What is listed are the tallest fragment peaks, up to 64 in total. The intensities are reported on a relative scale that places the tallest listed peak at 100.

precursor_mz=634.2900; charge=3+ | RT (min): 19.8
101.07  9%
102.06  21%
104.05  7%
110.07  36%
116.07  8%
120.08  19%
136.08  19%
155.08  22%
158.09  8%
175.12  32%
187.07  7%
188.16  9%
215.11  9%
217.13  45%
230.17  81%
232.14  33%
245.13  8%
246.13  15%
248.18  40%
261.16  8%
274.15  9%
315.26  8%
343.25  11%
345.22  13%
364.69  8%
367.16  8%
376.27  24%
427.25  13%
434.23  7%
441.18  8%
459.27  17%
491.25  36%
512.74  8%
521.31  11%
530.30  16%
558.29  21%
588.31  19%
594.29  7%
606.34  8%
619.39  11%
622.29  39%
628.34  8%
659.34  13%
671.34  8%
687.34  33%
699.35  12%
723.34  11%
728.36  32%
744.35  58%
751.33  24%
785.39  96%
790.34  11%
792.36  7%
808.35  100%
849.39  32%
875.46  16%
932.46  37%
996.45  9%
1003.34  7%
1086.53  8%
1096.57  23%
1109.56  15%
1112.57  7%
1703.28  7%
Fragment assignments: y1 175.12; y2 232.14; y3 345.22; y4 459.27; y5 588.31; y7 792.36; y8 849.39; y9 996.45; b2 434.23; b3 491.25; b4 622.29; b5 751.33; b6 808.35; y1-NH3 158.09; y2-NH3 215.11; y6-CH4SO 671.34; y7-CH4SO 728.36; y8-CH4SO 785.39; y9-CH4SO 932.46; y11-CH4SO 1086.53; b3-CH4SO 427.25; b4-CH4SO 558.29; b5-CH4SO 687.34; b6-CH4SO 744.35; b6-H2O 790.34; a4 594.29; a5 723.34; imm E 102.06; imm M 104.05; imm F 120.08; whole tag 230.17
Rank 1: [+229.1629]-M[+15.9949]GGMEGPFGGM[+15.9949]ENIGR, 0.99
Mods: a TMT 6/10/11-plex tag on the N-terminus, oxidation on M1 and oxidation on M11
Formula: C75[13C]4H126N21[15N]O26S3
Monoisotopic mass: 1899.8480 Da
Error: +0.1 ppm
Backbone bonds with an ion: 13 of 15
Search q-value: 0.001
Precursor neutral mass: 1899.848 Da

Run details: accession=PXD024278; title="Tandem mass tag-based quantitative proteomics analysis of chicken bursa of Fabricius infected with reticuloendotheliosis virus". The sample was obtained from Gallus gallus. Recorded for this sample: strain: specific-pathogen-free chicken; material: bursa of Fabricius; fraction: 8. Digestion of the proteins employed trypsin. Instrument: Q Exactive Plus (fragmentation by HCD).